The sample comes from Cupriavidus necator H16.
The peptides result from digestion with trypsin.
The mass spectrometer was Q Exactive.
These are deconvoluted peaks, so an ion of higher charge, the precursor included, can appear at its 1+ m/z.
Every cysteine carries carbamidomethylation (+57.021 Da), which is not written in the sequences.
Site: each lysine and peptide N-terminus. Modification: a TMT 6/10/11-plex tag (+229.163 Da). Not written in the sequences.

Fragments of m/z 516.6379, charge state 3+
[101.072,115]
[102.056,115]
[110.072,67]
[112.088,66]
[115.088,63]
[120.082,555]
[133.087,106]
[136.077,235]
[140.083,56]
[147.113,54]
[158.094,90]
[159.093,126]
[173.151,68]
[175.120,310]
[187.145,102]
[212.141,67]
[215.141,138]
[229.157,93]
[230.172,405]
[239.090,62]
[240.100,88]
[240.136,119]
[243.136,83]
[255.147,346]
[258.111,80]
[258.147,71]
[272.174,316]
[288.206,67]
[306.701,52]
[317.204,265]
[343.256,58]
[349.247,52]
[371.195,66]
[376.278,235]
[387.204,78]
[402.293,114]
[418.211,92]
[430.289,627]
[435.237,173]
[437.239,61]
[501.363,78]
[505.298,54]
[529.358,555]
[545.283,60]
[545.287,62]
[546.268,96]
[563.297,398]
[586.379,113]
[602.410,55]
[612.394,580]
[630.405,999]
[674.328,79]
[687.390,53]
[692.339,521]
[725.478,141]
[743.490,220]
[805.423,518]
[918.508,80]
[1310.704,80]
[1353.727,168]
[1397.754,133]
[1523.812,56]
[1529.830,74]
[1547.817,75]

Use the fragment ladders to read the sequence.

The precursor ion at m/z 516.6379 carries charge 3+, so its neutral mass is 1546.892 Da.

y ladder (C-terminus first), start = water + proton (19.018):
y1 175.120: +156.102 = R
y2 272.174: +97.054 = P
y3 435.237: +163.063 = Y
y4 563.297: +128.060 = Q
y5 692.339: +129.042 = E
y6 805.423: +113.084 = L/I
y7 918.508: +113.085 = L/I
From the final y ion to the whole peptide (MH+): 629.39 = a gap, not read here

Series: b; read from: N-terminus; start: a proton (1.007):
b1 317.204: +316.197 = S with the terminal +229.16
b2 430.289: +113.085 = L/I
b3 529.358: +99.069 = V
b4 630.405: +101.047 = T
b5 743.490: +113.085 = L/I

SLVTILEQYPR, calculated mass 1546.892 Da, is the peptide that was matched. The masses do not tell L from I, so that choice is not read from the ladders.

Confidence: near certain
Peaks accounted for: 630.405 = b4+, 430.289 = b2+, 612.394 = b4-H2O+, 529.358 = b3+, 692.339 = y5+, 805.423 = y6+, 230.172 = intact tag, 563.297 = y4+, 255.147 = y2-NH3+, 272.174 = y2+, 175.120 = y1+, 317.204 = b1+, 136.077 = Imm-Y, 743.490 = b5+, 435.237 = y3+, 725.478 = b5-H2O+, 215.141 = int(TI), 102.056 = Imm-E, 101.072 = Imm-Q, 402.293 = a2+, 187.145 = int(TI-CO), 546.268 = y4-NH3+, 418.211 = y3-NH3+, 158.094 = y1-NH3+, 240.100 = int(EQ-H2O), 243.136 = int(LE), 258.111 = int(EQ), 918.508 = y7+, 674.328 = y5-H2O+, 501.363 = a3+, 112.088 = Imm-R-NH3, 371.195 = int(LEQ), 545.287 = y4-H2O+, 602.410 = a4+